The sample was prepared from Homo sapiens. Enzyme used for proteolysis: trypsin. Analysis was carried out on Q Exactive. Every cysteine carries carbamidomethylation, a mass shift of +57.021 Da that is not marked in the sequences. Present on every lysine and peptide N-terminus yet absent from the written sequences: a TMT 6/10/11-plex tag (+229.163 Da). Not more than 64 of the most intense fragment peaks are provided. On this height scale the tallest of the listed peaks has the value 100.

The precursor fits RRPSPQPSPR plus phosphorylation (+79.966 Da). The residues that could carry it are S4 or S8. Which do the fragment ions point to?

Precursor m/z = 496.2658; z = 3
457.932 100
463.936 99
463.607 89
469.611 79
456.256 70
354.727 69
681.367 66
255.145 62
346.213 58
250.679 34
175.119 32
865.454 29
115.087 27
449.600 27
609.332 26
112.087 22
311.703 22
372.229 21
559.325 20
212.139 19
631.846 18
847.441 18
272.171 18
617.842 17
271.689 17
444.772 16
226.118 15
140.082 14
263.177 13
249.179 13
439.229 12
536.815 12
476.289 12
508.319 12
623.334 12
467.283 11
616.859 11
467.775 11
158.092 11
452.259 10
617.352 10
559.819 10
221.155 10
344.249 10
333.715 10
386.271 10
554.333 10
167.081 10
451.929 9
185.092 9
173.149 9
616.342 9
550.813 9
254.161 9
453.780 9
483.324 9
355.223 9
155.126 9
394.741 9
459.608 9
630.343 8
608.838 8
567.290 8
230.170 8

Assigned site S4: RRPS[Phospho]PQPSPR. There is a fit between y4 at 456.256 and y6 at 681.367 and S4, and none between y4 at 456.256 and y6 at 681.367 and S8.

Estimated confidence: very high, 99%
Ions assigned: precursor-H3PO4³⁺ (463.607); y4 (456.256); b4-H3PO4²⁺ (354.727); y6 (681.367); y2-NH3 (255.145); y1 (175.119); Imm-R-NH3 (112.087); b3-NH3²⁺ (311.703); b8-H3PO4²⁺ (559.325); y8-H3PO4 (847.441); y2 (272.171); b2²⁺ (271.689); b2-NH3²⁺ (263.177); y4-NH3 (439.229); b6-H3PO4²⁺ (467.283); y1-NH3 (158.092); b1 (386.271); y2-H2O (254.161); y5-NH3 (567.290); tag ion (230.170)